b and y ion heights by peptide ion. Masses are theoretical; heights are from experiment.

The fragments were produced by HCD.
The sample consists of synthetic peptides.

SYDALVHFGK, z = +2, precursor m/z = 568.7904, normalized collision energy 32
[147.11,7] "y1", [204.13,13] "y2", [251.10,49] "b2", [350.71,2] "y6++",
[351.20,37] "y3", [366.13,59] "b3", [386.23,5] "y7++", [437.17,19] "b4",
[443.74,10] "y8++", [488.26,66] "y4", [525.27,10] "y9++", [550.25,6] "b5",
[587.33,45] "y5", [649.32,2] "b6", [700.41,32] "y6", [771.45,40] "y7",
[786.38,3] "b7", [886.48,100] "y8", [933.45,2] "b8", [990.47,1] "b9",
[1049.54,2] "y9"

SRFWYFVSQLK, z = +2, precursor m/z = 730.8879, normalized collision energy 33
[147.11,56] "y1", [244.14,11] "b2", [260.20,56] "y2", [370.68,4] "b5++",
[388.26,8] "y3", [391.21,4] "b3", [444.21,17] "b6++", [475.29,40] "y4",
[493.75,11] "b7++", [537.26,10] "b8++", [574.36,11] "y5", [577.29,13] "b4",
[601.29,2] "b9++", [657.84,4] "b10++", [721.42,15] "y6", [740.35,62] "b5",
[884.49,15] "y7", [887.42,100] "b6", [986.49,60] "b7", [1070.57,7] "y8",
[1073.52,53] "b8", [1201.58,91] "b9", [1217.64,8] "y9", [1314.66,24] "b10"

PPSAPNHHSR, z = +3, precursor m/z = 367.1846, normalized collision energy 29
[175.12,9] "y1", [200.11,12] "y3++", [262.15,26] "y2", [268.64,21] "y4++",
[282.14,3] "b3", [325.66,6] "y5++", [353.18,12] "b4", [374.19,66] "y6++",
[399.21,59] "y3", [409.70,29] "y7++", [453.22,45] "y8++", [501.75,100] "y9++",
[536.27,22] "y4", [564.28,18] "b6", [650.31,9] "y5", [701.34,7] "b7",
[747.36,67] "y6", [818.40,12] "y7", [905.43,30] "y8"

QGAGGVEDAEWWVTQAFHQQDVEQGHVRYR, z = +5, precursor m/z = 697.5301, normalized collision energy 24
[186.09,2] "b2", [257.12,1] "b3", [314.15,1] "b4", [371.17,2] "b5",
[458.25,3] "y7++", [470.24,8] "b6", [522.77,1] "y8++", [551.27,5] "y13+++",
[572.30,7] "y9++", [599.28,5] "b7", [600.30,12] "y14+++", [623.97,11] "y15+++",
[666.66,16] "y16+++", [700.34,100] "y17+++", [714.31,11] "b8", [733.37,94] "y18+++",
[757.88,3] "y12++", [785.34,8] "b9", [795.39,64] "y19+++", [826.41,5] "y13++",
[857.42,20] "y20+++", [899.94,3] "y14++", [900.43,7] "y21+++", [914.39,25] "b10",
[935.46,4] "y15++", [962.45,3] "y23+++", [999.49,2] "y16++", [1050.01,3] "y17++",
[1099.55,2] "y18++", [1100.46,15] "b11", [1192.59,1] "y19++", [1286.54,3] "b12"